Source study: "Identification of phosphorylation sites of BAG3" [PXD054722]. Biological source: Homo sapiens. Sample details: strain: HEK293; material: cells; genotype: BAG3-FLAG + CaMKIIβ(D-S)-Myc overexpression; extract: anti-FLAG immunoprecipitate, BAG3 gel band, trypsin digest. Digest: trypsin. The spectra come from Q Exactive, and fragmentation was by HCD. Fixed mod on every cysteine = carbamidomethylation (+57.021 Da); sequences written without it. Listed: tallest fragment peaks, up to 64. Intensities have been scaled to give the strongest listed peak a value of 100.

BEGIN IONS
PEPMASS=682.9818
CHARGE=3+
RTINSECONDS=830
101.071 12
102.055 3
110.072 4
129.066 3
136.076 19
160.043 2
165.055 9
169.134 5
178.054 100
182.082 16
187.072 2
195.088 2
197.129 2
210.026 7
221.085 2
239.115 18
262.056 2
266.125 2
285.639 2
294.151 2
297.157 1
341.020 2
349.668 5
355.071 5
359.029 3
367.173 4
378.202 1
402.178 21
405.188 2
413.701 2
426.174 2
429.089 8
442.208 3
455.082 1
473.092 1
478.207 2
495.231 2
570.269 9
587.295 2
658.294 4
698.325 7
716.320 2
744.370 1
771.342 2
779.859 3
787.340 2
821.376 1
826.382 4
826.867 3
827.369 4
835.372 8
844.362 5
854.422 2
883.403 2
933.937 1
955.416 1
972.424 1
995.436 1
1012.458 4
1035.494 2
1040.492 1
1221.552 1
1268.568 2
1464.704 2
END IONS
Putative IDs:
- THYPAQQGEYQTHQPVY: 99%
Modifications: none
Error: +0.2 ppm
Cleavages seen: 11 of 16
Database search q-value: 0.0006
Protein's organism: Homo sapiens
Peptide ends: one end was not made by the enzyme
Order not shown by the fragments: T1-H2, P4-A5, Y10-Q11, T12-H13, P15-V16
Ions assigned: 182.082 -> y1+ | 378.202 -> y3+ | 744.370 -> y6+ | 1035.494 -> y8+ | 1221.552 -> y10+ | 239.115 -> b2+ | 402.178 -> b3+ | 570.269 -> b5+ | 285.639 -> b5++ | 698.325 -> b6+ | 349.668 -> b6++ | 826.382 -> b7+ | 413.701 -> b7++ | 883.403 -> b8+ | 442.208 -> b8++ | 1012.458 -> b9+ | 771.342 -> b13++ | 835.372 -> b14++ | 854.422 -> y7-H2O+ | 405.188 -> b7-NH3++ | 995.436 -> b9-NH3+ | 826.867 -> b14-NH3++ | 297.157 -> int(PAQ) | 367.173 -> int(QTH) | 495.231 -> int(QTHQ) | 101.071 -> immonium Q | 102.055 -> immonium E | 110.072 -> immonium H | 136.076 -> immonium Y | 827.369 -> b14-NH3++ isotope